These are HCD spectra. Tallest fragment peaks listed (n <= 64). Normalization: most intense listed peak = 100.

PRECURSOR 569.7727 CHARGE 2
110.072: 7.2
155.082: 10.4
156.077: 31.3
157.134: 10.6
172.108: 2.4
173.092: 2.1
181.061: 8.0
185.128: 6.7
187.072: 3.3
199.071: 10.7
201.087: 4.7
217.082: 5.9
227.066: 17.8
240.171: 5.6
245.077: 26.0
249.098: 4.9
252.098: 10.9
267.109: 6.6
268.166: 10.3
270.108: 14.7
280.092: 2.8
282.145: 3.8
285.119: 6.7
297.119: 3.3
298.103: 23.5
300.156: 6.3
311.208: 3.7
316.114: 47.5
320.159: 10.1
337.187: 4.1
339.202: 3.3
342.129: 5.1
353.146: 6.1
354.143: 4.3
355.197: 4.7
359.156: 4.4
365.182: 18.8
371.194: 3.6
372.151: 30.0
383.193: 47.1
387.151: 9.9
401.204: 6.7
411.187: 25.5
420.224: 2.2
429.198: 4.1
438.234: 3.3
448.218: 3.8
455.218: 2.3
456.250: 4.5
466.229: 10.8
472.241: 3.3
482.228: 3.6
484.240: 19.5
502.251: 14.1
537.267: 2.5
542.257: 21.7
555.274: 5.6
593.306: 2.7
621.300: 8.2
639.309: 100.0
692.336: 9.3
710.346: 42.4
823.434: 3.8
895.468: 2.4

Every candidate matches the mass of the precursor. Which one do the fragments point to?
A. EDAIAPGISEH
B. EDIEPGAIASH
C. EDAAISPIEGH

A

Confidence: firm
Labelled peaks: [(639.309, "y6"), (316.114, "b3"), (710.346, "y7"), (156.077, "y1"), (372.151, "y3"), (245.077, "b2"), (411.187, "b4-18"), (298.103, "b3-18"), (542.257, "y5"), (484.240, "int(PGISE)"), (227.066, "b2-18"), (157.134, "int(AI-28)"), (155.082, "int(PG)"), (268.166, "int(PGI)"), (320.159, "y6(2+)"), (692.336, "y7-18"), (621.300, "y6-18"), (110.072, "immonium H"), (185.128, "int(AI)"), (401.204, "a4"), (285.119, "y2"), (267.109, "y2-18"), (300.156, "int(DAI)"), (217.082, "a2"), (355.197, "int(PGIS)"), (354.143, "y3-18"), (429.198, "b4"), (823.434, "y8"), (371.194, "int(DAIA)"), (482.228, "b5-18"), (187.072, "int(DA)"), (339.202, "int(IAPG)")]